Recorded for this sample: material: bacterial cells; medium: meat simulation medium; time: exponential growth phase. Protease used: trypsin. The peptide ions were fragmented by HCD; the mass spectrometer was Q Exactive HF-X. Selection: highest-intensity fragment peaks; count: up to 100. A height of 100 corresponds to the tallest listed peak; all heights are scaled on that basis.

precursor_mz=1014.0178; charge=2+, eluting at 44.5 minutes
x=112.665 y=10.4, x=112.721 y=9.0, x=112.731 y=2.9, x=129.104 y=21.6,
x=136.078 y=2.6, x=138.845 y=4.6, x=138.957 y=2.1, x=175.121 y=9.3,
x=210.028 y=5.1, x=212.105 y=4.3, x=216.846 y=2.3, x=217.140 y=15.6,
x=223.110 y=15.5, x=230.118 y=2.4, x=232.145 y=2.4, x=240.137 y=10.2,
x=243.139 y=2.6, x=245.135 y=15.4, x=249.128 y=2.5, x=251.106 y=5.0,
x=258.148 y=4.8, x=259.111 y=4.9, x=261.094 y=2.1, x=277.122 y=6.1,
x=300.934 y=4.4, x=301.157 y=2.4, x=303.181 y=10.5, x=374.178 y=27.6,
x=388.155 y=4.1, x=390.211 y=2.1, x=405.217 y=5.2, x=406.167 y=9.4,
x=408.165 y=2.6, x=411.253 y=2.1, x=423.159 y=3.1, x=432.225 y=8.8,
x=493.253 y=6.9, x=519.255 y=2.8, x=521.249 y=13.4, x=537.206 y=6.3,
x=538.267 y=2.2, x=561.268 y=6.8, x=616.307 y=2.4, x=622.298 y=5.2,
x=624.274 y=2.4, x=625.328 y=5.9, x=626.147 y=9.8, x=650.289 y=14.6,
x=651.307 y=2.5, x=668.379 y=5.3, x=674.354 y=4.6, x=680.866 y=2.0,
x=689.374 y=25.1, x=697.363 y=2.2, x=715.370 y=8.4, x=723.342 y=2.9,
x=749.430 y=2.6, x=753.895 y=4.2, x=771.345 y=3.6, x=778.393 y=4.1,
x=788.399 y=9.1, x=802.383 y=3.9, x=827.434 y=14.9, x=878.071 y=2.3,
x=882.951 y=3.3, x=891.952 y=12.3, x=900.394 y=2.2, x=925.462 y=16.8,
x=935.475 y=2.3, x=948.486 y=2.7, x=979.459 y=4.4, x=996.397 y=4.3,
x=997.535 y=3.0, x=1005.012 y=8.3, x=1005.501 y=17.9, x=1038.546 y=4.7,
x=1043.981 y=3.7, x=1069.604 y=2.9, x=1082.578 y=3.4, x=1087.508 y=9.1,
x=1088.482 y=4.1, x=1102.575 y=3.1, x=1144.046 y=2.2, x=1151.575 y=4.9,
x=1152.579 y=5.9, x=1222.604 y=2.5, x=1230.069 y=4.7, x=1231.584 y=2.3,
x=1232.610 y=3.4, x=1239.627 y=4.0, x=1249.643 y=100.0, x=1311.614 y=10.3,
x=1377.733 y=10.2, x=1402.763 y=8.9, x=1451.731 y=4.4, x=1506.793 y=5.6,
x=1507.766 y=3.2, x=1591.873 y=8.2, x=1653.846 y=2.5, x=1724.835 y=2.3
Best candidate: MIEFEKPNIHNIEEGAR (99%)
Modifications: none
Calculated mass: 2025.9942 Da
Species: Leuconostoc gelidum
Measured neutral mass: 2026.021 Da
Order not fixed by the main ion series: G15-A16
Assignments:
- y1+, 175.121
- PN internal, 212.105
- a2+, 217.140
- EK-H2O internal, 240.137
- IE internal, 243.139
- b2+, 245.135
- EF-CO internal, 249.128
- EK internal, 258.148
- EF-H2O internal, 259.111
- EF internal, 277.122
- y3+, 303.181
- b3+, 374.178
- EFE-H2O internal, 388.155
- FEK internal, 405.217
- EFE internal, 406.167
- y4+, 432.225
- a4+, 493.253
- b4+, 521.249
- y5+, 561.268
- a5+, 622.298
- y11++, 625.328
- b5+, 650.289
- y6+, 674.354
- y12-NH3++, 680.866
- y12++, 689.374
- y13++, 753.895
- b6+, 778.393
- y7+, 788.399
- y14++, 827.434
- y15-H2O++, 882.951
- y15++, 891.952
- y8+, 925.462
- y16++, 948.486
- precursor-H2O++, 1005.012
- precursor-NH3++, 1005.501
- y9+, 1038.546
- b9+, 1102.575
- y10+, 1152.579
- b10-NH3+, 1222.604
- y11-NH3+, 1232.610
- b10+, 1239.627
- y11+, 1249.643
- y12+, 1377.733
- y13+, 1506.793
- y14+, 1653.846
- b14+, 1724.835